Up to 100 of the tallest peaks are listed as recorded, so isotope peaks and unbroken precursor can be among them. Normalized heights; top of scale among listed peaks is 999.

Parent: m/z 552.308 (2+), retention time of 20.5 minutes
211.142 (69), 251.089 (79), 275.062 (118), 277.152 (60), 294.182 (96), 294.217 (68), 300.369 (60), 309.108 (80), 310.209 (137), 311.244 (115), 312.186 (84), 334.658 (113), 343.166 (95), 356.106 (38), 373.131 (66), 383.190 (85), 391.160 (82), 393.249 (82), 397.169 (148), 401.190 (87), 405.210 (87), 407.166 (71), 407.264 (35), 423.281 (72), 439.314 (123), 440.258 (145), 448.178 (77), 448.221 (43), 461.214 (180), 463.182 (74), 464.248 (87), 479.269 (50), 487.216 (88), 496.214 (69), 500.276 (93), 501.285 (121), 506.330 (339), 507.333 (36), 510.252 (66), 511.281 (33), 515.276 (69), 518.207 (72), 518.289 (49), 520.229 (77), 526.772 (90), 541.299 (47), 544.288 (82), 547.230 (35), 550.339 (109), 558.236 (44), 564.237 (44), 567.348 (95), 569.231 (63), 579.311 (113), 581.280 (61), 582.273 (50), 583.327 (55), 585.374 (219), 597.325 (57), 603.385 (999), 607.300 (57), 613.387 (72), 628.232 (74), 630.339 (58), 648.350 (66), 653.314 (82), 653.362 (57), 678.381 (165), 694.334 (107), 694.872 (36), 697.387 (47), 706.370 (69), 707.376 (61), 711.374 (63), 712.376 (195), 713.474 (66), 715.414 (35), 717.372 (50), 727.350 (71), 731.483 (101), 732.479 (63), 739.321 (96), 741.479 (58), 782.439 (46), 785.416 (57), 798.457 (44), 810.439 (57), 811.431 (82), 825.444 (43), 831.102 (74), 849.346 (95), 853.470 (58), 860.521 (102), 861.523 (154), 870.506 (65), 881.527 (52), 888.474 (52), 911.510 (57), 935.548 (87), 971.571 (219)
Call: NEEKPLVFK
Assignment confidence: 99%
Alternative assignments: n/a
Modified residues: none; Intensity explained: 27%; Backbone bonds with an ion: 6 of 8; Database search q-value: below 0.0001; Source protein: NTR domain-containing protein (A0A8C1WYK9); Neutral mass: 1102.601 Da; Order taken from the database: N1-E2, F8-K9
Peak labels: y5 (603.385) | y4 (506.330) | y8-18 (971.571) | b6-17 (694.334) | y7 (860.521) | y6 (731.483) | y2 (294.182) | y3 (393.249) | b3 (373.131) | b6 (711.374) | y6 iso1 (732.479) | y2-17 (277.152) | b7 (810.439) | a7 (782.439) | b3-17 (356.106) | y4 iso1 (507.333)

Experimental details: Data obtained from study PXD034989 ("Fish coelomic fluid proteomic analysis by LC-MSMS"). Proteins were subjected to digestion with trypsin. MS/MS acquired on timsTOF Pro.